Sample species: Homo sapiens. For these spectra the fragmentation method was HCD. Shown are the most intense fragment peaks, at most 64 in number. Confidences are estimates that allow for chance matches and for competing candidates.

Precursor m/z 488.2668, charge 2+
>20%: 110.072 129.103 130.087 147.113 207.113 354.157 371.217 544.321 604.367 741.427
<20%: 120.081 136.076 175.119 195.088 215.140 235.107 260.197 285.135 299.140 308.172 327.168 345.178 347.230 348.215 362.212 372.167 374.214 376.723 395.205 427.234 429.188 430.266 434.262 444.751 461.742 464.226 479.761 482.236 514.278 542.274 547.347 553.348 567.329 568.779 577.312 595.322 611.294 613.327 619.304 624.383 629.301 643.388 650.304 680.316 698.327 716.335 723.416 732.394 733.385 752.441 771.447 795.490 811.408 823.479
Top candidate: SFHGLSSLK
Confidence: 0.99
PTMs: none
Chemical formula: C44H70N12O13
Monoisotopic mass: 974.5185 Da
Precursor error: +0.5 ppm
Intensity explained: 73%
Stretches of unproven order: none
Peaks accounted for: 110.072 (imm(H)) | 120.081 (imm(F)) | 129.103 (y1-H2O) | 130.087 (y1-NH3) | 147.113 (y1) | 195.088 (int(HG)) | 207.113 (a2) | 235.107 (b2) | 260.197 (y2) | 285.135 (int(FH)) | 308.172 (int(HGL)) | 345.178 (int(GLSS)) | 347.230 (y3) | 354.157 (b3-H2O) | 362.212 (y7-H2O^2) | 371.217 (y7^2) | 372.167 (b3) | 395.205 (int(HGLS)) | 429.188 (b4) | 434.262 (y4) | 444.751 (y8^2) | 514.278 (a5) | 542.274 (b5) | 547.347 (y5) | 604.367 (y6) | 611.294 (b6-H2O) | 629.301 (b6) | 698.327 (b7-H2O) | 716.335 (b7) | 723.416 (y7-H2O) | 741.427 (y7) | 811.408 (b8-H2O)